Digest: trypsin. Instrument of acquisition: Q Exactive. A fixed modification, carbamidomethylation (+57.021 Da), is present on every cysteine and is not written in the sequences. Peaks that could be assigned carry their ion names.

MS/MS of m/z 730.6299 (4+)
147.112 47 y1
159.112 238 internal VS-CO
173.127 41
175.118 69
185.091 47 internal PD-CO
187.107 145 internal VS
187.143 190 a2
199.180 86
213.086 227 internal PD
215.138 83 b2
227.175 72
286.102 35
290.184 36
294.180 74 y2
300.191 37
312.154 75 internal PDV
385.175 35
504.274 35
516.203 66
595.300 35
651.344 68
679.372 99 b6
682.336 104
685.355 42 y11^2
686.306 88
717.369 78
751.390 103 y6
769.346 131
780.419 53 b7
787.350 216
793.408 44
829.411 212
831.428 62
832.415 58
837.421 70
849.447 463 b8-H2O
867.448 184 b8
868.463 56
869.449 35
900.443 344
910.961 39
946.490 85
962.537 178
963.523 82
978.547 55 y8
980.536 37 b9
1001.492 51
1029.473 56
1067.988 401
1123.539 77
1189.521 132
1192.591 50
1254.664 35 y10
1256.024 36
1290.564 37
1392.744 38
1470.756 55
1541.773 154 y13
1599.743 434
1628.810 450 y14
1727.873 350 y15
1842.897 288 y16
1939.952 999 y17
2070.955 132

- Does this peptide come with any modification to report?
  No, none.

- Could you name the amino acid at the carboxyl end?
  K, lysine.

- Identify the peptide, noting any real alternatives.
  TIVLHDTSLPDVSATDFEKVDLTQFK, 99%

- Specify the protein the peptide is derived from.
  Ketohexokinase (KHK, P50053), residues 109 to 134.

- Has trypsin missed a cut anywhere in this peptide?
  The enzyme failed to cut after K19, giving a count of 1.

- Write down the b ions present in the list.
  b2, b6, b7, b8 and b9.

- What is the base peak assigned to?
  The peak at m/z 1939.952 is y17: the last 17 residues (PDVSATDFEKVDLTQFK), charge 1+.